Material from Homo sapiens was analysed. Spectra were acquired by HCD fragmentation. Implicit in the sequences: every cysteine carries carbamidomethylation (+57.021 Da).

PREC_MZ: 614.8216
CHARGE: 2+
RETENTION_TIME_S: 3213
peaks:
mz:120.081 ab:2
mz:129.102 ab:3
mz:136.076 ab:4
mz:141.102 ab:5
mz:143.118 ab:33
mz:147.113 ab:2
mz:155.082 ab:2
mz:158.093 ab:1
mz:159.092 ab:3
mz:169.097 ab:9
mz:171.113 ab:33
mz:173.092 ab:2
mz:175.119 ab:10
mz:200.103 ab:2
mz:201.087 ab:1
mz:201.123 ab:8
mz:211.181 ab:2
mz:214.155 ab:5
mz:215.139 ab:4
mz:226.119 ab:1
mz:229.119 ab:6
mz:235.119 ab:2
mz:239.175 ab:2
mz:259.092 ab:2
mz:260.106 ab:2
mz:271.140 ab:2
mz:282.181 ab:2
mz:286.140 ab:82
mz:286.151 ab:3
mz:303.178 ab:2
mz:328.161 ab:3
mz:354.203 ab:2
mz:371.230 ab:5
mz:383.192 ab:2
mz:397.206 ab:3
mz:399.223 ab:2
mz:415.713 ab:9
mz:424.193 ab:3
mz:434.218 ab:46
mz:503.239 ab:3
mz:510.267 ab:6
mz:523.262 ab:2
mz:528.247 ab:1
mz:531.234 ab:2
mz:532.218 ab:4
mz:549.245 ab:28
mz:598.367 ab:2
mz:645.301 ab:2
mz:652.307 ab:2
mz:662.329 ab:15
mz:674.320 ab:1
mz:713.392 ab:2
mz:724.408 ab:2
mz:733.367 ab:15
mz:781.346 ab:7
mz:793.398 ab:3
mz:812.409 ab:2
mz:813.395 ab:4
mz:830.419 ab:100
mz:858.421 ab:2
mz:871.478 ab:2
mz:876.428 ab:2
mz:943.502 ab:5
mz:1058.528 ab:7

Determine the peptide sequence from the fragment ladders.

Charge 2+ and m/z 614.8216 put the neutral mass of the precursor at 1227.629 Da.

y ladder (C-terminus first), start = water + proton (19.018):
y1 175.119: +156.101 = R
y2 303.178: +128.059 = Q
y3 434.218: +131.040 = M
y4 549.245: +115.027 = maybe D
y5 662.329: +113.084 = L/I
y6 733.367: +71.038 = A
y7 830.419: +97.052 = P
y8 943.502: +113.083 = L/I
y9 1058.528: +115.026 = D
Whole peptide (MH+) minus the last y ion: 170.11 = a gap (could be A + V, or G + L/I, in either order)

b ladder, starting at 1.007 for a proton, read from the N-terminus:
b2 171.113: +170.106 = a gap (could be A + V, or G + L/I, in either order)
b3 286.140: +115.027 = D
b4 399.223: +113.083 = L/I

Sequence with mass gaps: [gap 170.106]DLPAL[gap 115.027]MQR. Read L as L or I.

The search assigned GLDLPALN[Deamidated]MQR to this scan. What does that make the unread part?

GL weighs 170.106, for the gap of 170.106.
N[Deamidated] weighs 115.027, for the gap of 115.027.
The whole peptide comes to 1227.628 Da, against 1227.629 measured.

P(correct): 99%
Assignments: internal PA-CO (141.102), a2 (143.118), y1-NH3 (158.093), internal PA (169.097), b2 (171.113), y1 (175.119), internal LD-CO (201.123), internal LD (229.119), internal MQ (260.106), internal LPA (282.181), b3 (286.140), y2-NH3 (286.151), y2 (303.178), a4 (371.230), internal DLPA (397.206), b4 (399.223), y7++ (415.713), y3 (434.218), internal PALN[Deamidated]M (528.247), y4-H2O (531.234), y4-NH3 (532.218), y4 (549.245), y5-NH3 (645.301), y5 (662.329), y6 (733.367), y7-NH3 (813.395), y7 (830.419), y8 (943.502), y9 (1058.528)